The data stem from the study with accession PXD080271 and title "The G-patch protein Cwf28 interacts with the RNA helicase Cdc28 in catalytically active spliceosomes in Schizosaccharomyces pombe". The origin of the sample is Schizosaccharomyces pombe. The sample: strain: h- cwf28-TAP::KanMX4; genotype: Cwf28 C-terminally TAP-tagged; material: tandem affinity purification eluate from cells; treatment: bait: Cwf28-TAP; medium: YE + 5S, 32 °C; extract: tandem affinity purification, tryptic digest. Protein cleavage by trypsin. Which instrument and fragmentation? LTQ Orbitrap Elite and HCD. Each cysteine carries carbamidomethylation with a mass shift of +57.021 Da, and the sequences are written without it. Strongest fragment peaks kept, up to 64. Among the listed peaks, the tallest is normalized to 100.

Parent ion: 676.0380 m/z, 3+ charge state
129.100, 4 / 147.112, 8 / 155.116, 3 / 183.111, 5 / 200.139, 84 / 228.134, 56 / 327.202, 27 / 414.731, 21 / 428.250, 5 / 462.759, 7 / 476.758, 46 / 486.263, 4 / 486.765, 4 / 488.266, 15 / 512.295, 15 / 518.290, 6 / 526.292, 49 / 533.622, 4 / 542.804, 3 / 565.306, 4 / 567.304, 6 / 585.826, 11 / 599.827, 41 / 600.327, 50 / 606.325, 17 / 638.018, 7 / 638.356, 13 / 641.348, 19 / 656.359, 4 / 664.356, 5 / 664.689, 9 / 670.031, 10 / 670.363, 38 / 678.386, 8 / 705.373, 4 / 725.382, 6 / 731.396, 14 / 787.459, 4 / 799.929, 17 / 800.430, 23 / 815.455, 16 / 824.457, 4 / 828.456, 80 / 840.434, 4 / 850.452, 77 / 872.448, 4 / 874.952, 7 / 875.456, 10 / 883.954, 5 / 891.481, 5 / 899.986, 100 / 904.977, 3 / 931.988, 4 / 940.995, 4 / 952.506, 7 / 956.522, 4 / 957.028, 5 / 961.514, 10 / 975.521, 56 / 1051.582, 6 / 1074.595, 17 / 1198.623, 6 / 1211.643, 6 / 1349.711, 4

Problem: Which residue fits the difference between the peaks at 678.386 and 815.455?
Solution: Measured gap 137.069 versus residue mass 137.059: a match to histidine (H).

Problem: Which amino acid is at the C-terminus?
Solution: Lysine [K].

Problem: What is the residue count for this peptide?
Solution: It contains 18 residues.

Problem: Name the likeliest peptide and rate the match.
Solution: NLVTHLHHVFPNVNGSIK
Reliability: 99%
Also possible: nothing close

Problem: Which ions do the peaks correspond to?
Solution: y1+ 147.112, y5+ 518.290, y7+ 731.396, y8+ 828.456, y8++ 414.731, y9+ 975.521, y9++ 488.266, y10+ 1074.595, y11+ 1211.643, y11++ 606.325, y14++ 799.929, y15++ 850.452, y15+++ 567.304, y16++ 899.986, y17++ 956.522, y17+++ 638.018, b2+ 228.134, b3+ 327.202, b4+ 428.250, b5+ 565.306, b6+ 678.386, b7+ 815.455, b8+ 952.506, b8++ 476.758, b9+ 1051.582, b9++ 526.292, b10++ 599.827, b12++ 705.373, b15++ 840.434, b16++ 883.954, y1-H2O+ 129.100, y6-NH3+ 600.327, y16-NH3++ 891.481, b16-H2O++ 874.952, b17-NH3++ 931.988, a2+ 200.139, a7+ 787.459, parent-H2O+++ 670.031, parent-NH3+++ 670.363, y17+++ isotope 638.356, y14++ isotope 800.430, b16-H2O++ isotope 875.456, y17++ isotope 957.028